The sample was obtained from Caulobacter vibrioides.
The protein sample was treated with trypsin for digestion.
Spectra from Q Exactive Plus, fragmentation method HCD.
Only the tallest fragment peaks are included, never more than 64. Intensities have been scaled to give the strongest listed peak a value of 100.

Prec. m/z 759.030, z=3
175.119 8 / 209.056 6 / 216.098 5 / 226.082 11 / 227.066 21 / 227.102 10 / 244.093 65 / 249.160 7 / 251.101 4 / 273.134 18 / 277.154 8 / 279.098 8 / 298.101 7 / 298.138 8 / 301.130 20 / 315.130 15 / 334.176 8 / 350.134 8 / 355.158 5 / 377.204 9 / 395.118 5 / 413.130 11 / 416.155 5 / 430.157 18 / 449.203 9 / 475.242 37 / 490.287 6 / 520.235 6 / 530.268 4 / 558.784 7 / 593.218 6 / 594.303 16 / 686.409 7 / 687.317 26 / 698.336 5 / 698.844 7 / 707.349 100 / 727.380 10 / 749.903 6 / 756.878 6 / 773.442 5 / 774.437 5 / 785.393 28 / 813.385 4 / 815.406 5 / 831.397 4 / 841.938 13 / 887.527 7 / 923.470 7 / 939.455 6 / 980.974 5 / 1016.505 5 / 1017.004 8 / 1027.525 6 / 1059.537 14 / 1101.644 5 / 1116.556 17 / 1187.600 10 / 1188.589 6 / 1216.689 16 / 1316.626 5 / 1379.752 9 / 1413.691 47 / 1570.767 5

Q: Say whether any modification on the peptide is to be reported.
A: No.

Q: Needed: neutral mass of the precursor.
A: 2274.068 Da; that is (m/z − 1.00728) times 3.

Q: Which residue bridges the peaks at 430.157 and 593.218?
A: The gap comes to 163.061. The residue that fits is tyrosine (Y), residue mass 163.063.

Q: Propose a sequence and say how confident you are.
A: DQADYIGVPEAGPFKPDHYR [0.99]

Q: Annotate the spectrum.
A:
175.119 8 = y1 / 209.056 6 = ? / 216.098 5 = a2 / 226.082 11 = b2-18 / 227.066 21 = b2-17 / 227.102 10 = internal PE / 244.093 65 = b2 / 249.160 7 = internal YI-28 / 251.101 4 = internal DY-28 / 273.134 18 = internal HY-28 / 277.154 8 = internal YI / 279.098 8 = internal DY / 298.101 7 = b3-17 / 298.138 8 = internal PEA / 301.130 20 = internal HY / 315.130 15 = b3 / 334.176 8 = internal YIG / 350.134 8 = internal ADY / 355.158 5 = ? / 377.204 9 = ? / 395.118 5 = ? / 413.130 11 = b4-17 / 416.155 5 = internal DHY / 430.157 18 = b4 / 449.203 9 = internal DYIG / 475.242 37 = y3 / 490.287 6 = ? / 520.235 6 = ? / 530.268 4 = y8^2+ / 558.784 7 = y9^2+ / 593.218 6 = b5 / 594.303 16 = y10^2+ / 686.409 7 = ? / 687.317 26 = y5 / 698.336 5 = y12-18^2+ / 698.844 7 = y12-17^2+ / 707.349 100 = y12^2+ / 727.380 10 = ? / 749.903 6 = ? / 756.878 6 = y13^2+ / 773.442 5 = ? / 774.437 5 = ? / 785.393 28 = y14^2+ / 813.385 4 = ? / 815.406 5 = y6 / 831.397 4 = ? / 841.938 13 = y15^2+ / 887.527 7 = ? / 923.470 7 = y16^2+ / 939.455 6 = ? / 980.974 5 = y17^2+ / 1016.505 5 = y18^2+ / 1017.004 8 = y18^2+ isotope / 1027.525 6 = ? / 1059.537 14 = y8 / 1101.644 5 = ? / 1116.556 17 = y9 / 1187.600 10 = y10 / 1188.589 6 = ? / 1216.689 16 = ? / 1316.626 5 = y11 / 1379.752 9 = ? / 1413.691 47 = y12 / 1570.767 5 = b15-18

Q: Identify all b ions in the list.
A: b2, b3, b4 and b5.

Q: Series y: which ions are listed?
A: y1, y3, y5, y6, y8, y9, y10, y11, y12, y13, y14, y15, y16, y17 and y18.

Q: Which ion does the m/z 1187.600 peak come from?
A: The m/z 1187.600 peak is y10, meaning the last 10 residues (AGPFKPDHYR), charge 1+.

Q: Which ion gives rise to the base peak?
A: The peak at m/z 707.349 belongs to y12^2+, i.e. the last 12 residues (PEAGPFKPDHYR), charge 2+.